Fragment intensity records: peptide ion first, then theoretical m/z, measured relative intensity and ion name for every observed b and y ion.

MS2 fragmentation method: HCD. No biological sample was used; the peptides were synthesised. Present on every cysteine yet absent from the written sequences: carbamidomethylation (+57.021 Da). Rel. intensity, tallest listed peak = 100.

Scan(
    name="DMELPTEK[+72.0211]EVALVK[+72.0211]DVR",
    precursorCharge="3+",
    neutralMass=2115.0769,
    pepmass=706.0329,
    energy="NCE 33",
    mz=[175.1190,247.0747,274.1874,295.1689,344.7030,376.1173,389.2143,401.2451,486.2979,489.2014,573.2552,589.3304,658.3079,688.3988,801.4828,814.4487,870.9907,872.5200,971.5884,1016.4605,1100.6310,1145.5031,1300.7471,1315.6086,1429.7897,1530.8374,1627.8901],
    intensity=[18,65,70,3,9,80,14,4,2,13,2,52,14,68,64,19,2,100,42,7,34,10,11,3,10,6,2],
    assignment=["y1","b2","y2","y4(2+)","y5(2+)","b3","y3","y6(2+)","y8(2+)","b4","b9(2+)","y4","b11(2+)","y5","y6","y13(2+)","y14(2+)","y7","y8","b8","y9","b9","y10","b11","y11","y12","y13"]
)

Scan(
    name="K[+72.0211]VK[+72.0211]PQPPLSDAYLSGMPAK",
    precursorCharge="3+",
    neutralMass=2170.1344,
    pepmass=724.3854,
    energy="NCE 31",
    mz=[147.1128,158.1050,218.1499,252.1360,299.1840,300.1918,315.2027,363.2133,411.7396,446.2432,460.2660,500.3079,503.2646,516.8080,560.3240,590.2966,617.8375,653.3561,675.3421,703.3807,723.8685,725.4192,734.8878,791.4298,822.4720,836.4242,866.4440,936.4822,937.4811,1032.6088,1052.5081,1139.5402,1234.6677,1305.7048,1446.7297],
    intensity=[45,2,2,6,6,11,56,10,16,9,10,59,3,5,3,19,8,11,4,16,100,80,4,8,2,3,12,5,8,1,4,11,2,1,4],
    assignment=["y1","y3(2+)","y2","y5(2+)","b4(2+)","b2","y3","b5(2+)","b6(2+)","y4","b7(2+)","b3","y5","b8(2+)","b9(2+)","y6","b10(2+)","b11(2+)","y13(2+)","y7","y14(2+)","b5","b12(2+)","b13(2+)","b6","y16(2+)","y8","y17(2+)","y9","b8","y10","y11","b10","b11","y14"]
)

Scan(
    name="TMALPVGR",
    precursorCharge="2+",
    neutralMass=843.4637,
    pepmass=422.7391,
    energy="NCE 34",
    mz=[175.1190,233.0954,304.1326,417.2166,613.3378],
    intensity=[100,67,13,16,11],
    assignment=["y1","b2","b3","b4","b6"]
)

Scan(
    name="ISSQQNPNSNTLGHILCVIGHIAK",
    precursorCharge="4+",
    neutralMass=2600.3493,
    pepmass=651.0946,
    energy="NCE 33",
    mz=[147.1128,201.1234,218.1499,331.2340,525.3143,544.2725,630.8659,638.3984,648.6876,658.3155,659.3766,715.9186,737.4669,766.4425,823.4640,866.9800,897.4975,924.0015,972.5278,1010.5815,1029.5493,1123.6656,1317.7460],
    intensity=[50,100,33,34,90,17,18,73,39,48,29,35,27,41,24,69,81,22,79,86,19,42,27],
    assignment=["y1","b2","y2","y3","y5","b5","y11(2+)","y6","y18(3+)","b6","y12(2+)","y13(2+)","y7","y14(2+)","y15(2+)","y16(2+)","y8","y17(2+)","y18(2+)","y9","y19(2+)","y10","y12"]
)

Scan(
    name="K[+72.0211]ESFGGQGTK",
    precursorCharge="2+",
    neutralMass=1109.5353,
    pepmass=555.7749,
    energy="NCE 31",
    mz=[147.1128,248.1605,305.1819,330.1660,339.6583,432.1983,433.2405,490.2620,547.2834,564.2664,621.2878,678.3093,694.3519,781.3839,806.3679,863.3893,910.4265],
    intensity=[38,3,16,44,1,3,4,10,82,3,4,2,19,100,1,2,30],
    assignment=["y1","y2","y3","b2","b6(2+)","b8(2+)","y4","y5","y6","b4","b5","b6","y7","y8","b7","b8","y9"]
)